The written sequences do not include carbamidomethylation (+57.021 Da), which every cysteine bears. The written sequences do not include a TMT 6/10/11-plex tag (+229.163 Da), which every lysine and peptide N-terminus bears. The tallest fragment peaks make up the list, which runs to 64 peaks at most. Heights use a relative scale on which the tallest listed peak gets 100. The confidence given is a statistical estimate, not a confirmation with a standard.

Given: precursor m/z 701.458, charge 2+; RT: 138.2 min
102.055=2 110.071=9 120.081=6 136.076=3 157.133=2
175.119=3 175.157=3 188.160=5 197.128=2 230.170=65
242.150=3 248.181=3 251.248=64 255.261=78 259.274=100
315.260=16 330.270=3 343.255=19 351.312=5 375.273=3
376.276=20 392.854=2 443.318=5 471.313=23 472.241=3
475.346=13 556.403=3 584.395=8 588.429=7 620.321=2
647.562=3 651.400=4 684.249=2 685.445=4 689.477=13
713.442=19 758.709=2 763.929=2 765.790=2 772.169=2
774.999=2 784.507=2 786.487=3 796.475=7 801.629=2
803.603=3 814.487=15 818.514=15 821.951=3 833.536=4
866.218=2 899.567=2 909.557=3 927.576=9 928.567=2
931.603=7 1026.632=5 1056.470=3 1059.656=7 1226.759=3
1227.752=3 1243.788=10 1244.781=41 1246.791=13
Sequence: LQIETIVK 99%
PTMs: only the fixed ones; Elemental formula: C59[13C]8H118N12[15N]2O17; Backbone bonds with an ion: 7 of 7; Species: Mytilus galloprovincialis; Order not fixed by the main ion series: none
Identified fragments: 102.06 is immonium E; 230.17 is cleaved tag; 315.26 is a1+; 343.26 is b1+; 376.28 is y1+; 443.32 is a2+; 471.31 is b2+; 472.24 is int QIET; 475.35 is y2+; 556.40 is a3+; 584.40 is b3+; 588.43 is y3+; 685.45 is a4+; 689.48 is y4+; 713.44 is b4+; 796.48 is b5-H2O+; 814.49 is b5+; 818.51 is y5+; 909.56 is b6-H2O+; 927.58 is b6+; 931.60 is y6+; 1026.63 is b7+; 1059.66 is y7+

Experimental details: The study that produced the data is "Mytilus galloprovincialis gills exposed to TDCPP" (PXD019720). Sample: Mytilus galloprovincialis. Experimental condition: run type: fraction series; material: gills; mixed conditions: control, solvent control (acetone) and TDCPP 10 µg/L at 7 and 28 days; extract: high pH reversed-phase peptide fraction; fraction: fraction 6. Digestion: trypsin. Mass spectrometer used: LTQ Orbitrap Elite.